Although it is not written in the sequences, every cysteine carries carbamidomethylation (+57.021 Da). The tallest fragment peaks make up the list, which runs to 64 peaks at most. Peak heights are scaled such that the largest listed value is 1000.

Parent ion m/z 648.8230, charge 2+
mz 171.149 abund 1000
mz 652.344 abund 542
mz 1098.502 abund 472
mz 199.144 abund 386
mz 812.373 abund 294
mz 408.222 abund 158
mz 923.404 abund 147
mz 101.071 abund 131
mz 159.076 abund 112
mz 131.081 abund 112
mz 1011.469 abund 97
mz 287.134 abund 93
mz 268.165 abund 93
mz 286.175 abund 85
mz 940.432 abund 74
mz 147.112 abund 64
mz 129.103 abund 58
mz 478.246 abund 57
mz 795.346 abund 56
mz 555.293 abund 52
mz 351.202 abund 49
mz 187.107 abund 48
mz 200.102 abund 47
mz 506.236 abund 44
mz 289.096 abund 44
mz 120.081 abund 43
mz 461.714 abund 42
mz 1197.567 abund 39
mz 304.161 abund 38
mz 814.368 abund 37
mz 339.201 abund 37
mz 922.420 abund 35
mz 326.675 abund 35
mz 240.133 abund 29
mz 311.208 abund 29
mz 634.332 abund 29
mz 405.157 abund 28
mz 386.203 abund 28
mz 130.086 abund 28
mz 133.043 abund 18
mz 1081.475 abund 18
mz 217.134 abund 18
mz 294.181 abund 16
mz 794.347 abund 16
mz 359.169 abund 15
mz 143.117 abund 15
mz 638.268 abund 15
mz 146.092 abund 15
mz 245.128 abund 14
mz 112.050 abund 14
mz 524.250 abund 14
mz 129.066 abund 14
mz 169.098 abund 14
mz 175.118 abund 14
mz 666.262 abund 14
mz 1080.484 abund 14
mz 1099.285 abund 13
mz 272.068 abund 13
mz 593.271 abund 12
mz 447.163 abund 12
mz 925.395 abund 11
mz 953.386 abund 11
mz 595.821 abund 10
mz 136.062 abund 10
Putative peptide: VVSAQCPFGGFK
How sure: 0.99
Other possibilities: nothing close
Mods: only the fixed ones | Elemental formula: C59H89N15O16S | Monoisotopic mass: 1295.6332 Da | Error: -1.4 ppm | Matched intensity: 90% | Source protein: Aldehyde dehydrogenase 1A1 (ALDH1A1, P00352) | Organism: Homo sapiens | Order not shown by the fragments: none
Peak assignments: {"imm. Q": 101.071, "imm. F": 120.081, "y1-H2O": 129.103, "y1-NH3": 130.086, "internal-SA-CO": 131.081, "imm. C(cam)": 133.043, "y1": 147.112, "internal-SA": 159.076, "internal-VS-H2O": 169.098, "a2": 171.149, "internal-VS": 187.107, "b2": 199.144, "internal-AQ": 200.102, "internal-PF-CO": 217.134, "internal-PF": 245.128, "b3-H2O": 268.165, "b3": 286.175, "internal-SAQ": 287.134, "internal-QC": 289.096, "y2": 294.181, "y6^2": 326.675, "b4-H2O": 339.201, "y3": 351.202, "internal-PFGG": 359.169, "internal-VSAQ": 386.203, "internal-CPF": 405.157, "y4": 408.222, "internal-SAQC": 447.163, "y9^2": 506.236, "y5": 555.293, "y6": 652.344, "y7-NH3": 795.346, "y7": 812.373, "y8-NH3": 923.404, "y8": 940.432, "y9": 1011.469, "y10-H2O": 1080.484, "y10-NH3": 1081.475, "y10": 1098.502, "y11": 1197.567}

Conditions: The sample is from Homo sapiens. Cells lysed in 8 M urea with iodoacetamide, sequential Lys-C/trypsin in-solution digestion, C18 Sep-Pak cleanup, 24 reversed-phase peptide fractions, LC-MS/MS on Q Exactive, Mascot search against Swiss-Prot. Conditions of this sample: run type: fraction series; strain: HCCLM3; material: cells; health: hepatocellular carcinoma; method: Q Exactive, data-dependent LC-MS/MS. Fragmented by HCD.